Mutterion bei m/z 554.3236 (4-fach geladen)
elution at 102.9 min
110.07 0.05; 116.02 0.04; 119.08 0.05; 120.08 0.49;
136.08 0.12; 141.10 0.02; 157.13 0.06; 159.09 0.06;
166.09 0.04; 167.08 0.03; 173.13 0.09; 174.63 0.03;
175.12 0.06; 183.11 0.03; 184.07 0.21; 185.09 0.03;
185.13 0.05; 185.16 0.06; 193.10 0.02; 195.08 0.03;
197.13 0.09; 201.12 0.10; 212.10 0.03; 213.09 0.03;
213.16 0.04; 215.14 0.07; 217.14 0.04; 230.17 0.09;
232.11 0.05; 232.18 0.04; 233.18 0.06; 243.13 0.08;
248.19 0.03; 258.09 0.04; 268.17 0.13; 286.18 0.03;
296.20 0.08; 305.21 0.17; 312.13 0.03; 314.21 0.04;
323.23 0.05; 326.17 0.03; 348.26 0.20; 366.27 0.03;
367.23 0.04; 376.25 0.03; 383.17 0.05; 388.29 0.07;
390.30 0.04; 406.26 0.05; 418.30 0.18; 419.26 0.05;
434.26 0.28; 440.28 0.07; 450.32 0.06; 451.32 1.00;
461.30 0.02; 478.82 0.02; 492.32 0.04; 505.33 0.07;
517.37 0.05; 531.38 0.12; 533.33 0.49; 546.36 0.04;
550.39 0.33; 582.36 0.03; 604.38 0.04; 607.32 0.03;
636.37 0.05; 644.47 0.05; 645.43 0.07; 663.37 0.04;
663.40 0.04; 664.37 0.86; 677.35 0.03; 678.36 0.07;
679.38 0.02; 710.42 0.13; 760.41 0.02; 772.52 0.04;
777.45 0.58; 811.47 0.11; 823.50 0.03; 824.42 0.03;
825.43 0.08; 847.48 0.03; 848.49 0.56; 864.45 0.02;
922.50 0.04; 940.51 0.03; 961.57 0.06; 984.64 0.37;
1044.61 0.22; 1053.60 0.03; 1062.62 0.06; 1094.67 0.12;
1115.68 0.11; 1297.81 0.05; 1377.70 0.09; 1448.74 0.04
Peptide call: [+304.2071]-EVMLALTVLETC[+57.0215]VK[+304.2071] (99%)
Modified residues: a TMTpro tag on the N-terminus, carbamidomethylation on C12 and a TMTpro tag on K14 | Chemical formula: C86[13C]14H174N18[15N]4O28S2 | Theoretical neutral mass: 2213.2660 Da | Mass error: -0.3 ppm | Neutral mass: 2213.265 Da
What each peak is: 157.13 internal LA-CO; 173.13 internal TV-CO; 183.11 internal TV-H2O; 185.13 internal LA; 185.16 internal VL-CO; 197.13 internal LT-H2O; 201.12 internal TV; 213.16 internal VL; 215.14 internal LT; 243.13 internal LE; 268.17 internal ALT-H2O; 286.18 internal ALT; 296.20 internal LTV-H2O; 305.21 tag ion; 314.21 internal LTV; 406.26 a1; 434.26 b1; 451.32 y1; 505.33 a2; 533.33 b2; 550.39 y2; 636.37 a3; 664.37 b3; 710.42 y3; 777.45 b4; 811.47 y4; 848.49 b5; 922.50 y5-H2O; 940.51 y5; 961.57 b6; 1044.61 b7-H2O; 1053.60 y6; 1062.62 b7

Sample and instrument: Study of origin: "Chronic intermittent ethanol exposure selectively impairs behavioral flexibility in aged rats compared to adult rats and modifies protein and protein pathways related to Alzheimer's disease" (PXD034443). The biological source of the sample is Rattus norvegicus. Recorded for this sample: material: hippocampus; time: aged (70 weeks old at start); tmt mix: ethanol gavage and water gavage rats; fraction: 13. Protease: trypsin. Note that the instrument was Q Exactive HF.